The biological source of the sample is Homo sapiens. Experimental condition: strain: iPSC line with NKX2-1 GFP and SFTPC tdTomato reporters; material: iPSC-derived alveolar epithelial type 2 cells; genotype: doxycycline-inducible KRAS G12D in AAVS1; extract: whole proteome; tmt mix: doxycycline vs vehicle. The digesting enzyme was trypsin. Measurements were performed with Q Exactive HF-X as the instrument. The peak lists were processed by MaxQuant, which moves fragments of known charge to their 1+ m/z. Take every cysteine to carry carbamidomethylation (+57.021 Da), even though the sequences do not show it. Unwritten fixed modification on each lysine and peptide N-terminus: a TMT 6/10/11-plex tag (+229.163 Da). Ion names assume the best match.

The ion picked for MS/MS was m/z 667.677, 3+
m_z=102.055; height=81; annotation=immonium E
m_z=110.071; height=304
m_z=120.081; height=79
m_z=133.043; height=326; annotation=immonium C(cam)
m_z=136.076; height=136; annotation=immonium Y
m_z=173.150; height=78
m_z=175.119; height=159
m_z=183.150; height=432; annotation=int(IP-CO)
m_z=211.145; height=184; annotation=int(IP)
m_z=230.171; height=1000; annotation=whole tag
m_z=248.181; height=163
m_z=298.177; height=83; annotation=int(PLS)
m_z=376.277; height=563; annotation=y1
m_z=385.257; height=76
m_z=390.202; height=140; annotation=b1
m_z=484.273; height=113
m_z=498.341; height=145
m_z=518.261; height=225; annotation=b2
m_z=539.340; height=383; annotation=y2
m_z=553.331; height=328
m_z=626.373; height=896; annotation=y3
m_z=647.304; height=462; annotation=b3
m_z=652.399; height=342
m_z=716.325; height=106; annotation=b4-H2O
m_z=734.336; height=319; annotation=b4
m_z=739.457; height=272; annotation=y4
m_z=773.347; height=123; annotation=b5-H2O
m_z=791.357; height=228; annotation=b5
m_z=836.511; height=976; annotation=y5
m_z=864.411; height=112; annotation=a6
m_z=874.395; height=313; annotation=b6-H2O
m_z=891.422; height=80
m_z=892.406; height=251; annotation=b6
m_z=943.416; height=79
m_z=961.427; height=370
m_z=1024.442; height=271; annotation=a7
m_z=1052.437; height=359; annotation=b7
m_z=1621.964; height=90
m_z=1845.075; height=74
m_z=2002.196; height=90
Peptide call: CQESGTCIPLSYK
Match probability: 99%
Molecular formula: C80[13C]8H143N19[15N]2O27S2
From protein: Sortilin-related receptor (SORL1, Q92673)
Order not fixed by the main ion series: none